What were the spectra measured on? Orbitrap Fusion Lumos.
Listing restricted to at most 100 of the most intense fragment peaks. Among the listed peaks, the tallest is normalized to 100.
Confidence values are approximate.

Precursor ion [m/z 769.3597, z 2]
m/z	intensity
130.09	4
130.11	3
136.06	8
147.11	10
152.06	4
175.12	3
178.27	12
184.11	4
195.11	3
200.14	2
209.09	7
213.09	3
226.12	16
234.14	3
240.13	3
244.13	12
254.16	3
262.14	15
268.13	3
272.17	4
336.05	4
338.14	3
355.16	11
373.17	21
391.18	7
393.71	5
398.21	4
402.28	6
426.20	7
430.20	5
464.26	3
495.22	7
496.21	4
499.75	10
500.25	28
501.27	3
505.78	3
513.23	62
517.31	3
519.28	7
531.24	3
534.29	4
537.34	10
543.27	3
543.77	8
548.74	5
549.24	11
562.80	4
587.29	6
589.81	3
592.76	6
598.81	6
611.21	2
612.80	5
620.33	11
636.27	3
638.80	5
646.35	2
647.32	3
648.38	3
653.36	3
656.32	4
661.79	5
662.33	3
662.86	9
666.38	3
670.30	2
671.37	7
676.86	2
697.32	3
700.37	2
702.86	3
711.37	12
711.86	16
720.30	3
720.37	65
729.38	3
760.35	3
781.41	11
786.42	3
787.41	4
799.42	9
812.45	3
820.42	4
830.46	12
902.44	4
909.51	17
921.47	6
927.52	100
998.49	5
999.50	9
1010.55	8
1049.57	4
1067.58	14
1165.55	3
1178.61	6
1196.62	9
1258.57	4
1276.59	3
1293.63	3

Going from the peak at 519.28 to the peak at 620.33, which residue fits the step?
The observed gap, 101.05, agrees with the residue mass of threonine (T), 101.05.

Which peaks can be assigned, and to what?
| m/z | ion |
|---|---|
| 130.09 | y1-17 |
| 147.11 | y1 |
| 195.11 | internal PP |
| 226.12 | b2-18 |
| 244.13 | b2 |
| 262.14 | y2 |
| 355.16 | b3-18 |
| 373.17 | b3 |
| 391.18 | y3 |
| 430.20 | b4 |
| 464.26 | y8^2 |
| 501.27 | y4-18 |
| 505.78 | y9-98^2 |
| 513.23 | b5-98 |
| 519.28 | y4 |
| 534.29 | y10-98^2 |
| 537.34 | internal PPLTK |
| 589.81 | b11-98^2 |
| 598.81 | y11-98^2 |
| 611.21 | b5 |
| 620.33 | y5 |
| 638.80 | b11^2 |
| 647.32 | b12-98^2 |
| 662.86 | y12-98^2 |
| 666.38 | internal PPLTKE |
| 720.37 | p-98^2 |
| 760.35 | p-18^2 |
| 812.45 | y7-18 |
| 820.42 | b8-98 |
| 830.46 | y7 |
| 909.51 | y8-18 |
| 921.47 | b9-98 |
| 927.52 | y8 |
| 1010.55 | y9-98 |
| 1049.57 | b10-98 |
| 1067.58 | y10-98 |
| 1165.55 | y10 |
| 1178.61 | b11-98 |
| 1196.62 | y11-98 |
| 1258.57 | b11-18 |
| 1276.59 | b11 |
| 1293.63 | b12-98 |

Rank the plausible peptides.
  DKEGT(ph)PPLTKEDK (confidence 0.99)

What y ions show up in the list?
y1, y2, y3, y4, y5, y7, y8 and y10.

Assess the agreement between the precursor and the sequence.
theoretical_mz=769.3609; error=-1.6 ppm.

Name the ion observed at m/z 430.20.
The ion b4 gives the peak at m/z 430.20; it corresponds to the first 4 residues (DKEG), charge 1+.